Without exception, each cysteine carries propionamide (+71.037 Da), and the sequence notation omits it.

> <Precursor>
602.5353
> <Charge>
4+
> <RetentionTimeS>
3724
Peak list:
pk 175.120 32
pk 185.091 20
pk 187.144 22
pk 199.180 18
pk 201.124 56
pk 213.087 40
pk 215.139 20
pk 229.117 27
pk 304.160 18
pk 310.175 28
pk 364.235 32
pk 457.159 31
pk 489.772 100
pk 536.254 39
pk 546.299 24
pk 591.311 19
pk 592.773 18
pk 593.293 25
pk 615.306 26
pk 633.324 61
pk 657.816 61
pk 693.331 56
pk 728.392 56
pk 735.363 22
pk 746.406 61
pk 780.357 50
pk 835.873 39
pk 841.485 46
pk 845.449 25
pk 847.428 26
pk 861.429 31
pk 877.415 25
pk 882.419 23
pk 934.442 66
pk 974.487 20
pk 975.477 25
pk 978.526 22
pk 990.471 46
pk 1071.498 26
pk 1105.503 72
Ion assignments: 934.442 -> y8 | 657.816 -> y12^2+ | 693.331 -> y13^2+ | 780.357 -> y6 | 835.873 -> y15-17^2+ | 536.254 -> y9^2+ | 310.175 -> y2 | 1071.498 -> y9 | 877.415 -> y7 | 187.144 -> a2 | 215.139 -> b2 | 591.311 -> b5
Peptide matches: {"LTVNYEQCASGVHGPEGFHYK": "90%"}
Modifications: only the fixed ones | Calculated mass: 2406.1063 Da | Mass error: +2.4 ppm | Explained intensity: 31% | Bond coverage: 9 of 20 | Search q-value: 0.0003 | Measured neutral mass: 2406.112 Da | Residues the ladder does not order: L1-T2, V3-Y5, E6-C8, S10-V12, E16-H19, Y20-K21

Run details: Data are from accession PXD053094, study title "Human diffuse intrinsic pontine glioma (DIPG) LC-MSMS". The sample was obtained from Homo sapiens. Sample details: material: anti-Flag immunoprecipitate from whole-cell lysate; extract: Flag affinity pull-down, SDS-PAGE gel bands. Digested with trypsin. Peptides were fragmented with HCD and the spectra were recorded on Q Exactive HF.